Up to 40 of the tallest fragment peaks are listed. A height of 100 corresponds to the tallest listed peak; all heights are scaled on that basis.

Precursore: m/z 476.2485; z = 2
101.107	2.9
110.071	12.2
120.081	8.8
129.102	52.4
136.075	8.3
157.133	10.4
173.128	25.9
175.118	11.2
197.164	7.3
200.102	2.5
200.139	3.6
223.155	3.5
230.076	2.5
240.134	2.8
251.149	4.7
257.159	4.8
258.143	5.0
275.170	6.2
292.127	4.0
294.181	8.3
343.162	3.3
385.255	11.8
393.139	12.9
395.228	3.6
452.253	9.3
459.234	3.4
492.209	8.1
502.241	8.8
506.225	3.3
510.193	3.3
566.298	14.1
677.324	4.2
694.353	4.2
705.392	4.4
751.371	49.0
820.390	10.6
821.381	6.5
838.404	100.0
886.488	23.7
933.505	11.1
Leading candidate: ISGQNGTFK
P(correct): 99%
Calculated mass: 950.4821 Da; Precursor error: +0.3 ppm; Explained intensity: 64%; Cleavages seen: 7 of 8; Neutral mass: 950.482 Da; Stretches of unproven order: F8-K9
Assigned peaks:
m/z 838.404: y8
m/z 129.102: y1-H2O
m/z 751.371: y7
m/z 173.128: a2
m/z 566.298: y5
m/z 820.390: y8-H2O
m/z 452.253: y4
m/z 120.081: immonium F
m/z 294.181: y2
m/z 821.381: y8-NH3
m/z 258.143: b3
m/z 677.324: y6-NH3
m/z 694.353: y6
m/z 395.228: y3
m/z 101.107: immonium K
m/z 240.134: b3-H2O

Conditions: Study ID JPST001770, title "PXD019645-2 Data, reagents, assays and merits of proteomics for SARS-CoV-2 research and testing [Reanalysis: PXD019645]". Digest: trypsin. Source instrument: Orbitrap Fusion Lumos.